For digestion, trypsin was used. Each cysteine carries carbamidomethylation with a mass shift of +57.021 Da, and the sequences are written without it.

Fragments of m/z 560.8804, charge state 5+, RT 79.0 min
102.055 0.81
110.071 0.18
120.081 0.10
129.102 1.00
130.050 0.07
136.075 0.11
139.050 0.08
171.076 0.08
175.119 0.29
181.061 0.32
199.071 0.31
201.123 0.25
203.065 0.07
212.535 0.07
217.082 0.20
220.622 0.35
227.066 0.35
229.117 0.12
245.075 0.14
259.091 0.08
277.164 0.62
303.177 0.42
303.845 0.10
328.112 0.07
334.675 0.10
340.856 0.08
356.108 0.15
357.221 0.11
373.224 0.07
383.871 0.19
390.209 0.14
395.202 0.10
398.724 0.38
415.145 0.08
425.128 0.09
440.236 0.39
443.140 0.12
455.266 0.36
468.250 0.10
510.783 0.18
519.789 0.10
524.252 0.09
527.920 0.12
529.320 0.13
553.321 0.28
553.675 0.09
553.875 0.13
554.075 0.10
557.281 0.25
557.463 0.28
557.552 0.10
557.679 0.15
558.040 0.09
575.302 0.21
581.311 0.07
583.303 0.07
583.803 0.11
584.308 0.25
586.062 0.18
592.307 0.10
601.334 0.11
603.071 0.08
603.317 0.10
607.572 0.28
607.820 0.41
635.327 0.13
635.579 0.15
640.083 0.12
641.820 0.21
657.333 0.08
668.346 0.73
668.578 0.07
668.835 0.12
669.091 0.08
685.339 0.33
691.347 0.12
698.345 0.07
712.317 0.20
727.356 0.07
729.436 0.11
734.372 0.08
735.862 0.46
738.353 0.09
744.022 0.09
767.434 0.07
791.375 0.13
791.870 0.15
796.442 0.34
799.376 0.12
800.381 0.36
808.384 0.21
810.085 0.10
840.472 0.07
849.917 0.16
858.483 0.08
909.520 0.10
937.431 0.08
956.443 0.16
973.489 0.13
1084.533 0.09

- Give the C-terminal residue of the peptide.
  It is arginine (R).

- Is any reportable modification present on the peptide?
  No reportable modification.

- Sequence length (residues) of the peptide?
  Length: 23 residues.

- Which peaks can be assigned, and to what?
  y1 = 175.119, y2 = 303.177, y3 = 440.236, y3^2 = 220.622, y4 = 553.321, y4^2 = 277.164, y5 = 668.346, y5^2 = 334.675, y6 = 796.442, y6^2 = 398.724, y7 = 909.520, y7^2 = 455.266, y7^3 = 303.845, y8^2 = 519.789, y9^2 = 584.308, y10^2 = 641.820, y11^2 = 685.339, y12^2 = 735.862, y13^2 = 800.381, y14^2 = 849.917, b2 = 245.075, y6-NH3^2 = 390.209, y8-H2O^2 = 510.783, y9-H2O^2 = 575.302, y13-H2O^2 = 791.375, y13-NH3^2 = 791.870, b2-H2O = 227.066, b3-H2O = 356.108, b4-H2O = 443.140, b8-H2O = 956.443, b9-H2O = 1084.533, b10-H2O^2 = 592.307, b14-H2O^2 = 808.384, b16-H2O^2 = 937.431, a1 = 102.055, a2 = 217.082, prec-H2O^5 = 557.281, SI internal = 201.123, SD internal = 203.065, VE internal = 229.117, EE internal = 259.091, SIR internal = 357.221, PFK internal = 373.224, RPFK internal = 529.320, PFKVE internal = 601.334, H immonium = 110.071, F immonium = 120.081

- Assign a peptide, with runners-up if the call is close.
  EDESIRPFKVETSDEEIKDLHQR, 0.99

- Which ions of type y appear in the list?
  y1, y2, y3, y4, y5, y6, y7, y8, y9, y10, y11, y12, y13 and y14.

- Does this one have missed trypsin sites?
  The sequence shows 2: after K9 and K18.

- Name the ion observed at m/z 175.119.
  The peak at m/z 175.119 is y1: the last residue (R), charge 1+.

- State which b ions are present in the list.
  b2.